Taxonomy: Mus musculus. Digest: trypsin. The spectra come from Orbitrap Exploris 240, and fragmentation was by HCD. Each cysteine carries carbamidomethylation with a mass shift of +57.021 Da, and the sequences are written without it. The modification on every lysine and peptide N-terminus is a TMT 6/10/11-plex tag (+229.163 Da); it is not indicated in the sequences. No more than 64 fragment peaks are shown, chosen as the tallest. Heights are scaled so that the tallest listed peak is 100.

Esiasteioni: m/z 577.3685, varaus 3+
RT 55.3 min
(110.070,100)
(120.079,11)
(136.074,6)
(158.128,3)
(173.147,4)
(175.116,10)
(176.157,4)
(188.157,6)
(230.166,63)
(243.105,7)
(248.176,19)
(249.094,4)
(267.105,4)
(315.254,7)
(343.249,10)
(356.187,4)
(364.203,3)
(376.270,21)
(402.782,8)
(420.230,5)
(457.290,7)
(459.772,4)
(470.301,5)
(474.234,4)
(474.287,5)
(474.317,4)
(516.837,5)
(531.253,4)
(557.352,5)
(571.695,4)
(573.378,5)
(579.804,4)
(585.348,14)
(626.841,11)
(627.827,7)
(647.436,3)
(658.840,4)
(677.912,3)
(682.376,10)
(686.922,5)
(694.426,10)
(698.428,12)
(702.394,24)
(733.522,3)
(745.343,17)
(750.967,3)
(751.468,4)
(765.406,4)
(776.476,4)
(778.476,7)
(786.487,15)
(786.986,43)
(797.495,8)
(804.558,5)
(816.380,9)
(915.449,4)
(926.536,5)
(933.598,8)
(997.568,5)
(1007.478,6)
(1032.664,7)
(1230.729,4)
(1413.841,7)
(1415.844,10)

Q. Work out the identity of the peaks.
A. y1 (376.27), y2 (733.52), y3 (804.56), y3^2+ (402.78), y4 (933.60), y5 (1032.66), y5^2+ (516.84), y6^2+ (573.38), y8^2+ (694.43), b1 (343.25), b2 (457.29), b3 (585.35), b4 (698.43), b5 (797.50), b6 (926.54), b7 (997.57), b8^2+ (677.91), a1 (315.25), a3 (557.35), precursor-NH3^3+ (571.70), NQL internal (356.19), cleaved tag (230.17)

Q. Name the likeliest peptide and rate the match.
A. LNQLVEAKK
Estimated confidence: very strong, 99%

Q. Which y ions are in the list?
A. y1, y2, y3, y4, y5, y6 and y8.

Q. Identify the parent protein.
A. Cell division cycle protein 23 homolog (Cdc23, Q8BGZ4), residues 446 to 454.

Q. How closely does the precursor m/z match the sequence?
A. The expected m/z is 577.3763, making the error -13.5 ppm.